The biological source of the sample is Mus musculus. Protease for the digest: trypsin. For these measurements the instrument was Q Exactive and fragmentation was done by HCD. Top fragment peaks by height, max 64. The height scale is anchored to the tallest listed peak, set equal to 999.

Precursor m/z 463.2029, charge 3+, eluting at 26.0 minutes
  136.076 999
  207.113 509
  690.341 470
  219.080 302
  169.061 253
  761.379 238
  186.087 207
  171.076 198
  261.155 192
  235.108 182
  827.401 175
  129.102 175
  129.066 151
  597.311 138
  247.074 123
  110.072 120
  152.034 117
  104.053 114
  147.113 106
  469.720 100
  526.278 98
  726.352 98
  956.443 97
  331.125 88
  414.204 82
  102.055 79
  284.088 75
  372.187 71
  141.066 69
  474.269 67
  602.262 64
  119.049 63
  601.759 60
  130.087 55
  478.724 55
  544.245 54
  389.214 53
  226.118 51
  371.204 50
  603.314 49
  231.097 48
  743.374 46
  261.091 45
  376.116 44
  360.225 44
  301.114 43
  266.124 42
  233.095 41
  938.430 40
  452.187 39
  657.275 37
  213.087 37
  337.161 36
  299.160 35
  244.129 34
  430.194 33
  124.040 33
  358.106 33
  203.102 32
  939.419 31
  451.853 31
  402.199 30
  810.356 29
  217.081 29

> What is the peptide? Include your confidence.
GQDMETEAHQNK [99%]

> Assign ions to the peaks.
y1+	147.113
y2+	261.155
y3+	389.214
y4+	526.278
y5+	597.311
y5++	299.160
y6+	726.352
y7+	827.401
y7++	414.204
y8+	956.443
y8++	478.724
y9++	544.245
y10++	601.759
b2+	186.087
b3+	301.114
y1-H2O+	129.102
y1-NH3+	130.087
y2-NH3+	244.129
y3-H2O+	371.204
y3-NH3+	372.187
y8-H2O+	938.430
y8-NH3+	939.419
y8-H2O++	469.720
y11-NH3++	657.275
b2-NH3+	169.061
b3-NH3+	284.088
AHQ internal	337.161
DME-H2O internal	358.106
DME internal	376.116
immonium E	102.055
immonium M	104.053
immonium H	110.072
y10++ M+1	602.262
Probably mixed in: YASENVNK, 2+, precursor 462.73. Ions: b2+ 235.108, y3+ 360.225, y4+ 474.269, y5+ 603.314, y6+ 690.341, y7+ 761.379